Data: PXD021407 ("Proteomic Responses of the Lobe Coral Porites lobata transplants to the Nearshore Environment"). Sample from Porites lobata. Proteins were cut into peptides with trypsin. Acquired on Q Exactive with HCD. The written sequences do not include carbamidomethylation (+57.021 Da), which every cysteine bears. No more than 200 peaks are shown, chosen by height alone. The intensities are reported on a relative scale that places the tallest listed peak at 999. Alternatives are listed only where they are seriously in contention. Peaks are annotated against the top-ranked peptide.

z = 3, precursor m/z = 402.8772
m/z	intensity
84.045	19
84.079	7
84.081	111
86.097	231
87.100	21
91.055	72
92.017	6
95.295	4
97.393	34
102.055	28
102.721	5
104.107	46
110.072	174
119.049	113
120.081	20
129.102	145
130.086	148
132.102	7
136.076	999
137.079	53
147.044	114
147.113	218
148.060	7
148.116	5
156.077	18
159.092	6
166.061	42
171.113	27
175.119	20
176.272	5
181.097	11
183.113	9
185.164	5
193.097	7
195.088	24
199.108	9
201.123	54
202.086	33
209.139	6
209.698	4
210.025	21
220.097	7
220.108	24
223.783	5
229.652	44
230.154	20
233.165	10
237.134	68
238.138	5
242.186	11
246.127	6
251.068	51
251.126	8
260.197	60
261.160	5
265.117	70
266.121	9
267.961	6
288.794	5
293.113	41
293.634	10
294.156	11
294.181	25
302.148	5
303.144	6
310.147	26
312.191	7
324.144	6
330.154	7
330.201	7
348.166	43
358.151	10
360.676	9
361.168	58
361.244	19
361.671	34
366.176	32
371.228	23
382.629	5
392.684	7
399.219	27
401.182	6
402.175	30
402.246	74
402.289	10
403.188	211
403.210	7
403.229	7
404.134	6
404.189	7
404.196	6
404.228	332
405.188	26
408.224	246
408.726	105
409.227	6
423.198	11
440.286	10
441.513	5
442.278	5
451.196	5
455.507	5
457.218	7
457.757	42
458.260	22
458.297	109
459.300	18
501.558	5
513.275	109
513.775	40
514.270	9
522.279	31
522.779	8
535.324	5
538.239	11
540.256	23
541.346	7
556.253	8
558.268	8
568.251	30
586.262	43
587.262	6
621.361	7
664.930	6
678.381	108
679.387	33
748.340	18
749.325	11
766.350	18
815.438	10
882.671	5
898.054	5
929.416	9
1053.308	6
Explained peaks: imm E-H2O at 84.05; imm K-NH3 at 84.08; imm L/I at 86.10; imm L/I iso1 at 87.10; imm E at 102.06; imm H at 110.07; y1-H2O at 129.10; y1-NH3 at 130.09; imm Y at 136.08; imm Y iso1 at 137.08; y1 at 147.11; y1 iso1 at 148.12; internal PT-CO at 171.11; internal PT-H2O at 181.10; internal HG at 195.09; internal PT at 199.11; internal VH-CO at 209.14; y4²⁺ at 229.65; y4²⁺ iso1 at 230.15; internal VH at 237.13; internal VH iso1 at 238.14; y2-H2O at 242.19; y2 at 260.20; a2 at 265.12; a2 iso1 at 266.12; b2 at 293.11; b5²⁺ at 293.63; internal VHG at 294.16; internal PTI-H2O at 294.18; internal PTI at 312.19; internal EVH-H2O at 348.17; internal HGY at 358.15; y3 at 361.24; internal EVH at 366.18; y7-H2O²⁺ at 399.22; y7²⁺ at 408.22; y7²⁺ iso1 at 408.73; y7²⁺ iso2 at 409.23; internal EVHG at 423.20; y4-H2O at 440.29; internal VHGY at 457.22; y8²⁺ at 457.76; y8²⁺ iso1 at 458.26; y4 at 458.30; y4 iso1 at 459.30; y9-H2O²⁺ at 513.28; y9-H2O²⁺ iso1 at 513.78; y9²⁺ at 522.28; y9²⁺ iso1 at 522.78; a5 at 558.27; b5-H2O at 568.25; b5 at 586.26; b5 iso1 at 587.26; y5 at 621.36; y6 at 678.38; y6 iso1 at 679.39; b6 at 749.33; y7 at 815.44; b8-H2O at 929.42
Top hit: YEVHGYPTIK, high
Precursor mass error: +1.4 ppm | Protein match: Protein disulfide-isomerase (PLOB_00012322, A0ABN8QYD3) | Precursor neutral mass: 1205.610 Da | Residues the ladder does not order: none